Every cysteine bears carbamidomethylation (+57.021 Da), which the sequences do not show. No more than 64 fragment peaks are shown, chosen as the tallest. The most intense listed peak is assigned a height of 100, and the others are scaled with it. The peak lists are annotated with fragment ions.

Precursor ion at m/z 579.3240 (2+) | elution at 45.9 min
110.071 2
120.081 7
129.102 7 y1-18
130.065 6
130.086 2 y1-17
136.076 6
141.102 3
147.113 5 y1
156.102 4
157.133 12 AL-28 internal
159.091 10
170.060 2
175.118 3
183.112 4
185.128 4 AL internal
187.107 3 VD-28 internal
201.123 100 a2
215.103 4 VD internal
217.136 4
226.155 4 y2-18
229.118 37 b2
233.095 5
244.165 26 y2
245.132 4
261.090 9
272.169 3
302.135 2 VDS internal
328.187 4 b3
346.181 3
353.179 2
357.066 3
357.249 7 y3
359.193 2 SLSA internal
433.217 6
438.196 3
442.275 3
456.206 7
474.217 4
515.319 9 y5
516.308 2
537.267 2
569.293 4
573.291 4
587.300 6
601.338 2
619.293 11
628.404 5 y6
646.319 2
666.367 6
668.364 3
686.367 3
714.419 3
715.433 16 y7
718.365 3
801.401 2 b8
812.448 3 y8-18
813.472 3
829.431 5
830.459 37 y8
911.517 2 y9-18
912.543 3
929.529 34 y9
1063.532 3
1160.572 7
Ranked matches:
- DIVDSLSALPK (confidence 99%)
Modifications: none | Molecular formula: C51H88N12O18 | Calculated monoisotopic mass: 1156.6340 Da | Precursor mass error: -0.4 ppm | Backbone bonds with an ion: 8 of 10 | Observed mass: 1156.633 Da

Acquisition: organism=Homo sapiens. The protein sample was treated with trypsin for digestion. The fragments were produced by HCD.